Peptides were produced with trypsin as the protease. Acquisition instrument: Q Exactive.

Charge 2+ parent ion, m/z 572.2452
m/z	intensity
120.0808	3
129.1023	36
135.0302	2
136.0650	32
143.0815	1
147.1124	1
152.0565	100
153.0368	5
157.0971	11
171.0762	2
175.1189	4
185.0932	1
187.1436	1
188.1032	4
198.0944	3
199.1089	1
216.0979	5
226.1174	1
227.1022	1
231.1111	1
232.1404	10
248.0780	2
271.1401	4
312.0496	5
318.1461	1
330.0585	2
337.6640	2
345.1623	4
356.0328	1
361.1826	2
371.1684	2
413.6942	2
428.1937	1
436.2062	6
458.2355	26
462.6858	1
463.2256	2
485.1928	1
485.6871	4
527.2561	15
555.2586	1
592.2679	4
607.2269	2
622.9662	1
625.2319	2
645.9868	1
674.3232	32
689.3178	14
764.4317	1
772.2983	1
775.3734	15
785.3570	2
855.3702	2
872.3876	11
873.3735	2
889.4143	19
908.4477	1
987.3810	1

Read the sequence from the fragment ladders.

The precursor has m/z 572.2452 and charge 2+, which gives a neutral mass of 1142.476 Da.

The y-ion series, read from the C-terminus, with a start of 19.018 (water plus a proton):
y1 175.1189: +156.1011 = R
y2 232.1404: +57.0215 = G
y3 361.1826: +129.0422 = E
y4 458.2355: +97.0529 = P
y5 625.2319: +166.9964 = S(+79.97)
y6 772.2983: +147.0664 = F
Whole peptide (MH+) minus the last y ion: 371.18 = a stretch of undetermined residues

b series (read from the N-terminus; start 1.007, a proton):
b 157.0971: +156.0898 = possibly R, or G + V (order not shown)
b 271.1401: +114.0430 = N

Given the precursor mass, the b ion at 271.1401 and the y ion at 772.2983 break bonds that are 101.05 apart: T

From these steps alone: [156.0898]NTFS(ph)PEGR.

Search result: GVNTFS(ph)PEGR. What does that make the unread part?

156.0898: GV, 156.090 by calculation
Peptide mass: 1142.476 Da (calculated).

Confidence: firm
Fragment assignments: y1 = 175.1189; y2 = 232.1404; y3 = 361.1826; y4 = 458.2355; y5 = 625.2319; y6 = 772.2983; b2 = 157.0971; b3 = 271.1401; y5-H3PO4 = 527.2561; y5-H2O = 607.2269; y6-H3PO4 = 674.3232; y6-H3PO4++ = 337.6640; y7-H3PO4 = 775.3734; y8-H3PO4 = 889.4143; y8-H2O++ = 485.1928; y8-NH3++ = 485.6871; a2 = 129.1023; NT-CO internal = 188.1032; PE-CO internal = 199.1089; NT internal = 216.0979; PE internal = 227.1022; immonium F = 120.0808